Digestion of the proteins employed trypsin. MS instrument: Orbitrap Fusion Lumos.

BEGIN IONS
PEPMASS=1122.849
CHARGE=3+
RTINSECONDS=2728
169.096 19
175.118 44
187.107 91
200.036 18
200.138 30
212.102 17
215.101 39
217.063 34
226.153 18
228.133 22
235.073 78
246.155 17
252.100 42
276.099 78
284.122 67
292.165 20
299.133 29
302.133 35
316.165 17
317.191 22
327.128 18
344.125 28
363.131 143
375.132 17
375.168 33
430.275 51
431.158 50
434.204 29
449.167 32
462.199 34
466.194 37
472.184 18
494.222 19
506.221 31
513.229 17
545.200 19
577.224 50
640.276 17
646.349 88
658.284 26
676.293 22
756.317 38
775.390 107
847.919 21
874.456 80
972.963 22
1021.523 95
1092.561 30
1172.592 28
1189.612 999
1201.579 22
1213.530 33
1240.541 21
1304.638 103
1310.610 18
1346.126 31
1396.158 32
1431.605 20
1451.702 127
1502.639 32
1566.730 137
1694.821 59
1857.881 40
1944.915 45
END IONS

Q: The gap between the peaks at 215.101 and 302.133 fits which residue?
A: The gap is 87.032, which matches serine (S), residue mass 87.032.

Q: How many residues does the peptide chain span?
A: Number of residues: 31.

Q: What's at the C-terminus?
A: Arginine (R)

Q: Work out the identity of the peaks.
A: [(175.118, "y1+ +R"), (246.155, "y2+ +A"), (317.191, "y3+ +A"), (430.275, "y4+ +L"), (646.349, "y6+ +SE"), (775.390, "y7+ +E"), (874.456, "y8+ +V"), (1021.523, "y9+ +F"), (1092.561, "y10+ +A"), (1189.612, "y11+ +P"), (1304.638, "y12+ +D"), (1451.702, "y13+ +F"), (1566.730, "y14+ +D"), (1694.821, "y15+ +K"), (847.919, "y15++"), (1857.881, "y16+ +Y"), (1944.915, "y17+ +S"), (972.963, "y17++"), (1201.579, "y22++"), (1310.610, "y24++ +SM"), (1346.126, "y25++ +A"), (215.101, "b2+ +DV"), (302.133, "b3+ +S"), (449.167, "b4+ +M[+15.9949]"), (577.224, "b5+ +Q"), (676.293, "b6+ +V"), (1172.592, "y11-NH3+"), (284.122, "b3-H2O+"), (431.158, "b4-H2O+"), (513.229, "b5-CH4SO+"), (658.284, "b6-H2O+"), (187.107, "a2+"), (169.096, "int. PA"), (200.138, "int. QV-CO"), (217.063, "int. SM[+15.9949]-H2O"), (228.133, "int. QV"), (235.073, "int. SM[+15.9949]"), (276.099, "int. M[+15.9949]Q"), (292.165, "int. YK"), (316.165, "int. PAF"), (363.131, "int. SM[+15.9949]Q"), (375.132, "int. MGAD"), (375.168, "int. M[+15.9949]QV"), (462.199, "int. VSM[+15.9949]Q"), (494.222, "int. SYKD"), (506.221, "int. KDFD")]

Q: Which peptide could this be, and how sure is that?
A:
1) DVSM[+15.9949]QVASMGADTLSYKDFDPAFVESELAAR, probability 0.99